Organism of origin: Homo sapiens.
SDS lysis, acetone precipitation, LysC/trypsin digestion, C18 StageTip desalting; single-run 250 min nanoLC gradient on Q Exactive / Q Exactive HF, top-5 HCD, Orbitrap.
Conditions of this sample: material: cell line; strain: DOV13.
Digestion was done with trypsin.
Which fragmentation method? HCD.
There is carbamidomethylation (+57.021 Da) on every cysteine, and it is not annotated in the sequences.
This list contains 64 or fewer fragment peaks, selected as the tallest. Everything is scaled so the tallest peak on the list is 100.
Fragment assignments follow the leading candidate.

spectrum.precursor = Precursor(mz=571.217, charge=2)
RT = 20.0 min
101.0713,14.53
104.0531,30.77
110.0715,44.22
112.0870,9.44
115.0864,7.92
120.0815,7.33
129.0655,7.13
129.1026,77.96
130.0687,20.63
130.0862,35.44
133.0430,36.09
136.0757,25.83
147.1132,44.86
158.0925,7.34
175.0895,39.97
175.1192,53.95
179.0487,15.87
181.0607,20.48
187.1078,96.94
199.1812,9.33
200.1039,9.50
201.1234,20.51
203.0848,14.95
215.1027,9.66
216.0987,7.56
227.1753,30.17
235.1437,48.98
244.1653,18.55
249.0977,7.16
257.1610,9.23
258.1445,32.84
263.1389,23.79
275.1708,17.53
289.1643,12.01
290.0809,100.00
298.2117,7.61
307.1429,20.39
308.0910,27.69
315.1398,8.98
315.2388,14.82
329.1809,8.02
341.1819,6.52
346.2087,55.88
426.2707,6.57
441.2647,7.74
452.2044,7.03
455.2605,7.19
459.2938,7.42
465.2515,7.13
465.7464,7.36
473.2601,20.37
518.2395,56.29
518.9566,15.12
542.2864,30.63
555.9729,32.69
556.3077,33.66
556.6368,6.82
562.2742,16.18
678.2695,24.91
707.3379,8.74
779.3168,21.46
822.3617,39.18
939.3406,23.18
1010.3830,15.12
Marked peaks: 147.1132 y1 +K; 307.1429 y2 +C; 518.2395 y4 +PN; 678.2695 y5 +C; 779.3168 y6 +T; 939.3406 y7 +C; 1010.3830 y8 +A; 203.0848 b2 +MA; 129.1026 y1-H2O; 130.0862 y1-NH3; 175.0895 a2; 104.0531 imm M; 133.0430 imm C(cam)
Candidate: MACTCPNCK (high)
Modified residues: only the fixed ones
Formula: C42H72N14O15S4
Calculated monoisotopic mass: 1140.4184 Da
Bonds covered: 7 of 8
From protein: Transcription factor Sp2 (SP2, Q02086)
Measured neutral mass: 1140.419 Da
Stretches of unproven order: P6-N7